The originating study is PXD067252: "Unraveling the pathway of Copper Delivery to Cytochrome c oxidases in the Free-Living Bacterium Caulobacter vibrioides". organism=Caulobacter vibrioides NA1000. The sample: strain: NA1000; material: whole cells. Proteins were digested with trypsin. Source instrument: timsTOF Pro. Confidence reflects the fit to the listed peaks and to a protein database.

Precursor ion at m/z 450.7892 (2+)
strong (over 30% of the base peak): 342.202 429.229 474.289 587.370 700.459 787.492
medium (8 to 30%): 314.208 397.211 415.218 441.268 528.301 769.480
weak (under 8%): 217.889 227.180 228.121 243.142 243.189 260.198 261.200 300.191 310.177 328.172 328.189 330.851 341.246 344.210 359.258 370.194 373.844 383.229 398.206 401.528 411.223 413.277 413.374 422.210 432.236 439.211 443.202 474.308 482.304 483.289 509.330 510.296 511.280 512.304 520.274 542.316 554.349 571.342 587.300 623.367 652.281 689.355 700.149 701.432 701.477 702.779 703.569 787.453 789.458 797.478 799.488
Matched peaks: y2 (260.198); y3 (359.258); y4 (474.289); y5 (587.370); y6 (700.459); y7 (787.492); b3 (314.208); b5 (542.316); y7-H2O (769.480); b6-H2O (623.367); int. LID (342.202); int. LIDV (441.268)
Top candidate: LSLIDVLK
Confidence: 0.99
Not ruled out: n/a
PTMs: none; Molecular formula: C42H77N9O12; Monoisotopic mass: 899.5692 Da; Error: -5.9 ppm; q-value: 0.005; Protein: Alanine racemase (CCNA_03204, A0A0H3CCM6); Species: Caulobacter vibrioides; Precursor neutral mass: 899.564 Da; Specificity: one end was not made by the enzyme; Order not shown by the fragments: L7-K8